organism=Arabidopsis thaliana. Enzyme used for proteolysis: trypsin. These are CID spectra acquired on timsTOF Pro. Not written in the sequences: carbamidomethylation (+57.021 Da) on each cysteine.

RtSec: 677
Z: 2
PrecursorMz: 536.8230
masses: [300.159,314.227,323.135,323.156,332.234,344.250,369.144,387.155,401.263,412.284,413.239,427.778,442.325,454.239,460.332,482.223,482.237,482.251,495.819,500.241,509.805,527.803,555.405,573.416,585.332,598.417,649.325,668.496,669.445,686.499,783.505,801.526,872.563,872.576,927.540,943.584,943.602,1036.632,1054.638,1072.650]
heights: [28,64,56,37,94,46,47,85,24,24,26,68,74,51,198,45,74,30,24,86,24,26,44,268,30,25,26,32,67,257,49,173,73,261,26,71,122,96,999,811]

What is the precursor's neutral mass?
First m/z − 1.00728, then × 2: 1071.631 Da.

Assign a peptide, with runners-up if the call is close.
EAADLIKKGK
Confidence: confident

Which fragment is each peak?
[(1072.650, "prec"), (573.416, "y5"), (686.499, "y6"), (460.332, "y4"), (801.526, "y7"), (943.602, "y9"), (332.234, "y3"), (500.241, "b5"), (387.155, "b4"), (872.563, "y8"), (427.778, "y8-H2O++"), (783.505, "y7-H2O"), (369.144, "b4-H2O"), (482.223, "b5-H2O"), (300.159, "internal ADL"), (401.263, "y7++")]

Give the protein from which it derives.
Ribulose bisphosphate carboxylase/oxygenase activase, chloroplastic (RCA, P10896), residues 212 to 221; the same sequence is also encoded elsewhere (other genes: 1).